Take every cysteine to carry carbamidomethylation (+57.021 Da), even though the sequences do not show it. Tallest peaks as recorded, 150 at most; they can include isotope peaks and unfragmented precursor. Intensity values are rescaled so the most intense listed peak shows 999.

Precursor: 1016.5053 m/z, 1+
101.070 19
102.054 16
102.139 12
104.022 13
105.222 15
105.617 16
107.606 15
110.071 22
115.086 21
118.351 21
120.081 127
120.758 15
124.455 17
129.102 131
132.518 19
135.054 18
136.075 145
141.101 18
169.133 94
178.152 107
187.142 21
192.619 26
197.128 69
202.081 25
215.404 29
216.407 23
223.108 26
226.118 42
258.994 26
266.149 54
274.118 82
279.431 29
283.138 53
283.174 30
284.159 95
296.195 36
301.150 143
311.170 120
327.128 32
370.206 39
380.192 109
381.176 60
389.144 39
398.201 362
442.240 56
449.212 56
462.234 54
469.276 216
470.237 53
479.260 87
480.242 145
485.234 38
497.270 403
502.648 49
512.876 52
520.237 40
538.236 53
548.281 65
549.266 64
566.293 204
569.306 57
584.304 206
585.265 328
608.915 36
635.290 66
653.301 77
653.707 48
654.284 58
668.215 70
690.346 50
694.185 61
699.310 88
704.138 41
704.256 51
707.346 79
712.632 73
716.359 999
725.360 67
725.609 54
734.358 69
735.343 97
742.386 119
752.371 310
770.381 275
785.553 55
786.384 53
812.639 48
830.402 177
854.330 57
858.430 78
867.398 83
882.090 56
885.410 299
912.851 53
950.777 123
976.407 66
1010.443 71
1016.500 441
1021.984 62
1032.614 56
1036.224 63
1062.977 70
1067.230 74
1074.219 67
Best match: VSNPVSWDL, 99%
Mods: none; Elemental formula: C46H69N11O15; Theoretical neutral mass: 1015.4975 Da; Precursor error: +0.6 ppm; Explained intensity: 60%; Observed mass: 1015.498 Da
Fragment matches:
int PV-CO 169.133
int PV 197.128
int SN 202.081
int PVS-H2O 266.149
int SW 274.118
int PVS 284.159
b3 301.150
int NPV 311.170
a4 370.206
b4-H2O 380.192
b4-NH3 381.176
int SWD 389.144
b4 398.201
a5 469.276
int PVSW 470.237
b5-H2O 479.260
b5-NH3 480.242
b5 497.270
y4 520.237
b6-H2O 566.293
b6 584.304
int PVSWD 585.265
y6 716.359
a7 742.386
b7-H2O 752.371
b7 770.381
y7 830.402
b8-H2O 867.398
b8 885.410
precursor 1016.500

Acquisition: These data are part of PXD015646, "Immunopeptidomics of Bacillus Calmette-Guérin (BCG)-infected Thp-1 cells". The study looks for mycobacterial peptides presented by HLA molecules on THP-1 macrophages infected with BCG, to find new tuberculosis vaccine antigens. HLA class I (W6/32) peptides were eluted from infected cells under several conditions (live or heat-killed BCG, with or without IFN-gamma plus anti-IL10, harvested at 1 or 7 days). Each sample was split into two HPLC fraction pools. Conditions of this sample: organism: Homo sapiens infected with Mycobacterium bovis BCG; strain: THP-1; material: macrophage-like cells (PMA-differentiated); treatment: infection with BCG-GFP; extract: HLA class I-bound peptides (W6/32 immunoprecipitation); fraction: pooled odd HPLC fractions. The peptides were analyzed without enzymatic digestion. The peptides were measured on Orbitrap Fusion Lumos.